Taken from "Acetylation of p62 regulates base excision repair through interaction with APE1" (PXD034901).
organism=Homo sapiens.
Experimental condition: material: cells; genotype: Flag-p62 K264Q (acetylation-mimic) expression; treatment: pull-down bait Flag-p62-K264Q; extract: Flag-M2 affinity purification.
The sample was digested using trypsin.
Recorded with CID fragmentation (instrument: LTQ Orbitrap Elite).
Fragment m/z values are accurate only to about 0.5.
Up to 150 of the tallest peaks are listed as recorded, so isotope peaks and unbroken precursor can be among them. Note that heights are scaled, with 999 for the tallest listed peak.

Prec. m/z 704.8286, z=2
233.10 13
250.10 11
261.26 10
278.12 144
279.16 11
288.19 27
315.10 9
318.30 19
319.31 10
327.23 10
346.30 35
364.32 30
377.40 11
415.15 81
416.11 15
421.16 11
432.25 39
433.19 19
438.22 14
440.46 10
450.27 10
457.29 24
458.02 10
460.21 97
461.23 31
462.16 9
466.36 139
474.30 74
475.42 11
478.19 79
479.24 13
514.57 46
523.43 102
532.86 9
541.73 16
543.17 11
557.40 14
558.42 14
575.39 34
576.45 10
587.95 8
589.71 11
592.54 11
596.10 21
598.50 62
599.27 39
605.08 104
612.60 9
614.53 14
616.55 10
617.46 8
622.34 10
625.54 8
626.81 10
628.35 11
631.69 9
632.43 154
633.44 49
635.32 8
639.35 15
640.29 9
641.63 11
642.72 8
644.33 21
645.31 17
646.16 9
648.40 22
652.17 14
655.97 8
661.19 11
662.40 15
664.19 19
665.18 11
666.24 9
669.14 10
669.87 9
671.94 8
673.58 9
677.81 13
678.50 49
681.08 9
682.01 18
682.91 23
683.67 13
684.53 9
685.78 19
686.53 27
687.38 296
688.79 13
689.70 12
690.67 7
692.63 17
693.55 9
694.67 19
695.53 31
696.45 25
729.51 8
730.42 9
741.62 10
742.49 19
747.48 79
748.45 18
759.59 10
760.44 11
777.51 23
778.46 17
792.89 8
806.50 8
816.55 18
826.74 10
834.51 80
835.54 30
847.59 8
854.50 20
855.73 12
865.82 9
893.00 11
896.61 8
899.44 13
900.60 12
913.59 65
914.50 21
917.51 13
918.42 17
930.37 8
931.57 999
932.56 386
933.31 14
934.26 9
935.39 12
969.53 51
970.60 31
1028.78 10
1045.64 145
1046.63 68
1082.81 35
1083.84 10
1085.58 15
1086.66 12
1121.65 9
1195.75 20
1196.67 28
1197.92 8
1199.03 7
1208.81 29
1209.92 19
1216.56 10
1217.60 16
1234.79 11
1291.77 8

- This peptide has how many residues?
  It contains 12 residues.

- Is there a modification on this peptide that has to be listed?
  None to report.

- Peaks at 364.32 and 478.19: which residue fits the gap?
  gap=113.87; residue=asparagine (N); residue mass=114.04

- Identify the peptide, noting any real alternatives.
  {"EAYNPSDGTWLR": "99%"}

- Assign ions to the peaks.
  931.57 = y8, 932.56 = y8 13C, 632.43 = y5, 1045.64 = y9, 466.36 = y8++, 605.08 = y10++, 523.43 = y9++, 460.21 = b4-H2O, 834.51 = y7, 747.48 = y6, 478.19 = b4, 474.30 = y3, 1046.63 = y9 13C, 913.59 = y8-H2O, 633.44 = y5 13C, 346.30 = b3-H2O, 364.32 = b3, 835.54 = y7 13C, 288.19 = y2, 777.51 = b7, 644.33 = b6-H2O, 748.45 = y6 13C, 479.24 = b4 13C, 475.42 = y3 13C

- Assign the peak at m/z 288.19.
  The ion observed at m/z 288.19 is y2. It represents the last 2 residues (LR), charge 1+.

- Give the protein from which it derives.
  Kelch-like ECH-associated protein 1 (KEAP1, Q14145), residues 343 to 354.